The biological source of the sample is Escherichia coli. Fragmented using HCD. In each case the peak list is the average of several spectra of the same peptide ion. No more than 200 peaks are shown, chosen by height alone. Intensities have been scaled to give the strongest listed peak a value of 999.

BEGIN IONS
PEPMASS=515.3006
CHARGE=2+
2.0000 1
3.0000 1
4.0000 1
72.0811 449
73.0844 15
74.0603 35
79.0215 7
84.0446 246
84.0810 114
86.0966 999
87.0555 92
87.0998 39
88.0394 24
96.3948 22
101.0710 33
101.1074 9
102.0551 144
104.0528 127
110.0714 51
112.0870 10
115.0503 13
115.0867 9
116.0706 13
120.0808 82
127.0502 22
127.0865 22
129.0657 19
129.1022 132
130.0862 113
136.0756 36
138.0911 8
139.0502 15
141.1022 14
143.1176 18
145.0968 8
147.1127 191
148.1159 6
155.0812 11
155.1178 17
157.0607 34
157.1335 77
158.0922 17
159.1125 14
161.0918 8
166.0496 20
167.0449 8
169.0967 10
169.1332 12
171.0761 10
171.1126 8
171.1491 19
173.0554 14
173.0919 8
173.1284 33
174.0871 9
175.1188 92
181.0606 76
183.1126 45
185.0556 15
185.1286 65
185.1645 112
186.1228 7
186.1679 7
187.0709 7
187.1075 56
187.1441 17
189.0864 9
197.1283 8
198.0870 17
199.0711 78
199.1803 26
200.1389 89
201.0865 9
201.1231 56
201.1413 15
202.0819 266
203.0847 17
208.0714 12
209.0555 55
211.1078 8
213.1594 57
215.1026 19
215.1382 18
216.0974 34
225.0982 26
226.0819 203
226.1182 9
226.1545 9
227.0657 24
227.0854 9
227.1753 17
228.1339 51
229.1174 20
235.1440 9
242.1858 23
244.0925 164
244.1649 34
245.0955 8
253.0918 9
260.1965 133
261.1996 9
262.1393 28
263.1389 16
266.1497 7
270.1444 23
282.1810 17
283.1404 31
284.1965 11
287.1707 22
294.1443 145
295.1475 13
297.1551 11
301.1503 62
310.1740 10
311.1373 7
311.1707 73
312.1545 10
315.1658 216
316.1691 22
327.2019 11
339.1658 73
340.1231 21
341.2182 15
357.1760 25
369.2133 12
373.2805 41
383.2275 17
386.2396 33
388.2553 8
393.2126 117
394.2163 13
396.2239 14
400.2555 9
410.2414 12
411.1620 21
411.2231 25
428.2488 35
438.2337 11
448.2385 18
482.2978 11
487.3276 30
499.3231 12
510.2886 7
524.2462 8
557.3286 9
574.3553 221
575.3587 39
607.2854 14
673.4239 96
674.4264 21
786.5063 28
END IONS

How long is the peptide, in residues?
Residues: 9.

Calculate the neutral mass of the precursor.
A neutral mass of 1028.587 Da follows from (m/z − 1.00728) × 2.

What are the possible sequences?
{"ENLVSNLLK": 0.99}

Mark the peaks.
86.0966 [imm(L/I)] | 72.0811 [imm(V)] | 202.0819 [internal SN] | 84.0446 [imm(E-H2O)] | 574.3553 [y5] | 315.1658 [internal SNL] | 226.0819 [b2-H2O] | 147.1127 [y1] | 244.0925 [b2] | 102.0551 [a1] | 260.1965 [y2] | 129.1022 [y1-H2O] | 84.0810 [imm(K-NH3)] | 130.0862 [y1-NH3] | 185.1645 [internal LV-CO] | 673.4239 [y6] | 87.0555 [imm(N)] | 200.1389 [internal NL-CO] | 339.1658 [b3-H2O] | 301.1503 [internal VSN] | 213.1594 [internal LV] | 187.1075 [internal VS] | 228.1339 [internal NL] | 373.2805 [y3] | 575.3587 [y5 isotope] | 87.0998 [imm(L/I) isotope] | 428.2488 [internal SNLL] | 244.1649 [y4++] | 216.0974 [a2] | 283.1404 [internal VSN-H2O] | 487.3276 [y4] | 786.5063 [y7] | 199.1803 [internal LL-CO] | 357.1760 [b3] | 227.0657 [b2-NH3] | 242.1858 [y2-H2O] | 316.1691 [internal SNL isotope] | 674.4264 [y6 isotope] | 227.1753 [internal LL] | 203.0847 [internal SN isotope] | 201.1413 [internal NL-CO isotope] | 341.2182 [internal NLL] | 73.0844 [imm(V) isotope] | 159.1125 [internal VS-CO] | 297.1551 [internal SNL-H2O] | 438.2337 [b4-H2O] | 327.2019 [internal NLV] | 169.0967 [internal VS-H2O] | 261.1996 [y2 isotope] | 557.3286 [y5-NH3] | 174.0871 [internal SN-CO] | 101.1074 [imm(K)] | 245.0955 [b2 isotope] | 186.1679 [internal LV-CO isotope] | 148.1159 [y1 isotope]